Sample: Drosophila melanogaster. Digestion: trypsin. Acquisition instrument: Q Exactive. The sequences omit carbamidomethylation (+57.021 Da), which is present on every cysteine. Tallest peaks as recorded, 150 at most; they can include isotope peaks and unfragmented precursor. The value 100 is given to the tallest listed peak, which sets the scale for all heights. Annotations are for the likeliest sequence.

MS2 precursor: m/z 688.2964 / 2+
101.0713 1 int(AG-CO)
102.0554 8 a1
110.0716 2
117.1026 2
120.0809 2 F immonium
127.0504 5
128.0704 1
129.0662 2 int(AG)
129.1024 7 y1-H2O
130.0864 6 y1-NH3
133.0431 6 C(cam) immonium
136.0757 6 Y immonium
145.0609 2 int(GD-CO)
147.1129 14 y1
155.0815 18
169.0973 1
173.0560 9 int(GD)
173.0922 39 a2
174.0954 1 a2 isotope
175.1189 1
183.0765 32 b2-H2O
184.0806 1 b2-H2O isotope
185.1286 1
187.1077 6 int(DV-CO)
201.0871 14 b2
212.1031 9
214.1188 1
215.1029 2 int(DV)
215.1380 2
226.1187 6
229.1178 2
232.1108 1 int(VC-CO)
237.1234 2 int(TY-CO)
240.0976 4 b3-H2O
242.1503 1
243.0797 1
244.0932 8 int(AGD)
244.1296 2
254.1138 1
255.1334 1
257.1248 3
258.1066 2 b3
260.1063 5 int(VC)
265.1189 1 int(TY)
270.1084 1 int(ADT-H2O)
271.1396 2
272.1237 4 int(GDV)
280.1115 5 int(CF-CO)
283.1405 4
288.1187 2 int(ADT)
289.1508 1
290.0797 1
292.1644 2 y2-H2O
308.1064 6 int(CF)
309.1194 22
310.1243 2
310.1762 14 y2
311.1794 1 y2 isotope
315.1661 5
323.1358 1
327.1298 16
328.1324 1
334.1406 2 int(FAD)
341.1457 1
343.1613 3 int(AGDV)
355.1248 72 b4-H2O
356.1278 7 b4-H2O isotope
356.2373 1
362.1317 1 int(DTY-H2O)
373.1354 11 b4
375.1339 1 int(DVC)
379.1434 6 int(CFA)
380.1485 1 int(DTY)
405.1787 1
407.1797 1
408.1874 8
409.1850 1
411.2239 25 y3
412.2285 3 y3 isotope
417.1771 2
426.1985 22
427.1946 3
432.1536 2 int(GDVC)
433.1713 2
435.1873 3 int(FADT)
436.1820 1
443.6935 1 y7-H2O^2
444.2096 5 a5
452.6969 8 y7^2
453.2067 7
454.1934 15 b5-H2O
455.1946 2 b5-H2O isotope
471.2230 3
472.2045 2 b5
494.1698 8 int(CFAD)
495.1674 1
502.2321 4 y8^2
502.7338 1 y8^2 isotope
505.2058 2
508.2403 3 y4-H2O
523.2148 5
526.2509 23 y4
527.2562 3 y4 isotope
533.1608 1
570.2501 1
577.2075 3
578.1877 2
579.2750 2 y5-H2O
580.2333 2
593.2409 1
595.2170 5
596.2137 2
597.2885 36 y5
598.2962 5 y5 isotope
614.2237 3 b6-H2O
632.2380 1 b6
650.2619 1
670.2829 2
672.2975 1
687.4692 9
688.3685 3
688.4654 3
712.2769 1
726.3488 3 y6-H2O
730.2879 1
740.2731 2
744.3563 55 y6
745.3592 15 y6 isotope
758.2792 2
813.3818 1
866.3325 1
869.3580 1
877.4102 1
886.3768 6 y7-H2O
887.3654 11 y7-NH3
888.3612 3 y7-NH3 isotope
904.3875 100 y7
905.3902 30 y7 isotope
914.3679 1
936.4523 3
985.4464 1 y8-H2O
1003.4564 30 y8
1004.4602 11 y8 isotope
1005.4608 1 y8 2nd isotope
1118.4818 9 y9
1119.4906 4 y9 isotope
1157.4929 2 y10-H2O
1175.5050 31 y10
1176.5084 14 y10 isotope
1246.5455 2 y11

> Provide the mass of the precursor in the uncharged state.
The calculation (m/z − 1.00728) × 2 returns 1374.578 Da.

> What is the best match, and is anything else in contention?
EAGDVCFADTYK 0.99

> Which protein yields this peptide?
LD40489p (SF2, Q9V3W7), residues 137 to 148.

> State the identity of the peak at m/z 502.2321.
m/z 502.2321: y8^2, the last 8 residues (VCFADTYK), charge 2+.

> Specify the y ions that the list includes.
y1, y2, y3, y4, y5, y6, y7, y8, y9, y10 and y11.

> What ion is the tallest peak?
What appears at m/z 904.3875 is y7, namely the last 7 residues (CFADTYK), charge 1+.